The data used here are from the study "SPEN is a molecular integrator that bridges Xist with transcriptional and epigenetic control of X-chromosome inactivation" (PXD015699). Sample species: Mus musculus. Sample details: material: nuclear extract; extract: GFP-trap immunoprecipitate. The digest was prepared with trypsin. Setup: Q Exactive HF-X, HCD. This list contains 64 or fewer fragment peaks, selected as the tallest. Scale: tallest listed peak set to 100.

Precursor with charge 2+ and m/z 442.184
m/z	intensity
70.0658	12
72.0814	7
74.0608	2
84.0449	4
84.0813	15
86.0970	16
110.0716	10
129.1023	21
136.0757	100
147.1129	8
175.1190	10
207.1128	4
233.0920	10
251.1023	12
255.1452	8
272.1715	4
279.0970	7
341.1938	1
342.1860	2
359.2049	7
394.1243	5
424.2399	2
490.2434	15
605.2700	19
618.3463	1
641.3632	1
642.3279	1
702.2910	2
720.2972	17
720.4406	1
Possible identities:
  YDPTCER, highly likely, 90%
PTMs: none; Calculated mass: 882.3542 Da; Matched intensity: 57%; Bond coverage: 3 of 6; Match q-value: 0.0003; Species: Mus musculus; Neutral mass: 882.353 Da
What each peak is:
70.0658	12	imm(P)
72.0814	7	?
74.0608	2	imm(T)
84.0449	4	imm(E-H2O)
84.0813	15	?
86.0970	16	?
110.0716	10	?
129.1023	21	?
136.0757	100	imm(Y)
147.1129	8	?
175.1190	10	y1
207.1128	4	?
233.0920	10	?
251.1023	12	a2
255.1452	8	?
272.1715	4	?
279.0970	7	b2
341.1938	1	?
342.1860	2	?
359.2049	7	?
394.1243	5	?
424.2399	2	?
490.2434	15	?
605.2700	19	y5
618.3463	1	?
641.3632	1	?
642.3279	1	?
702.2910	2	y6-H2O
720.2972	17	y6
720.4406	1	?